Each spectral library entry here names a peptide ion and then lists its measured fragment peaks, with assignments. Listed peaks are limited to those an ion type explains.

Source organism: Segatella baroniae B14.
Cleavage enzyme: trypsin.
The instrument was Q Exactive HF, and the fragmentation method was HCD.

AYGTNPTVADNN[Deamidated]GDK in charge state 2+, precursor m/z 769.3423
136.076/18 <immonium Y>
141.066/8 <GT-H2O internal>
159.077/4 <GT internal>
207.113/31 <a_2>
235.108/18 <b_2>
255.109/7 <GTN-H2O internal>
273.120/6 <GTN internal>
292.129/9 <b_3>
319.161/11 <y_3>
375.167/7 <b_4-H2O>
393.177/6 <b_4>
434.189/12 <y_4>
484.242/4 <PTVAD internal>
489.211/7 <b_5-H2O>
490.198/4 <b_5-NH3>
507.221/7 <b_5>
516.237/16 <y_10++>
531.204/4 <y_5-NH3>
548.232/24 <y_5>
663.258/16 <y_6>
716.289/4 <y_7-H2O>
734.296/43 <y_7>
833.365/17 <y_8>
934.412/15 <y_9>
1013.456/14 <y_10-H2O>
1031.465/100 <y_10>
1145.508/16 <y_11>
1303.576/11 <y_13>
Chance of being right: 98%